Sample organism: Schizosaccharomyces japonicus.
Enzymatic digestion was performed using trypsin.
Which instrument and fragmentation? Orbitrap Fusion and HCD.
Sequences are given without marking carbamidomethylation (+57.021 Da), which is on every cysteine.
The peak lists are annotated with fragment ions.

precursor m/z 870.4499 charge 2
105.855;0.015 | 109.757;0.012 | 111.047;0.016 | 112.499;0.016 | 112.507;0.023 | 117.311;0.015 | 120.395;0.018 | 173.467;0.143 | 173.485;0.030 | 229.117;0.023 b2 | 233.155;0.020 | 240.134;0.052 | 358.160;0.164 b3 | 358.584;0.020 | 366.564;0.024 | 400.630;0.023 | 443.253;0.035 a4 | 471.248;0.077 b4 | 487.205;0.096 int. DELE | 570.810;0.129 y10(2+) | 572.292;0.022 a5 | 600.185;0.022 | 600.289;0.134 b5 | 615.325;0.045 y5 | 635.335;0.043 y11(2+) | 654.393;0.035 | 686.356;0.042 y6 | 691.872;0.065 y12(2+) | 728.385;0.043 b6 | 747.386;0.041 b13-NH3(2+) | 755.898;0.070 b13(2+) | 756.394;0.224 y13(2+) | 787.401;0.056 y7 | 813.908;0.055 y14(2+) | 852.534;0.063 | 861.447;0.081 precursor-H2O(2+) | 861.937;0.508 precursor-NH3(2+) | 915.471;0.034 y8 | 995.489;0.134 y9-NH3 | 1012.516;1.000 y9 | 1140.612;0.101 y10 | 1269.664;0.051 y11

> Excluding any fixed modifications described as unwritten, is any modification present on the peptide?
Nope.

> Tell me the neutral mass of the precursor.
Mass (neutral) 1738.885 Da, computed as (m/z − 1.00728) × 2.

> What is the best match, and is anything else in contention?
IDELEKPQTAQTRPN
Estimated confidence: 0.99
Also possible: none in contention

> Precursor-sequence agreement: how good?
Referenced to the computed m/z of 870.4498, the error is +0.2 ppm.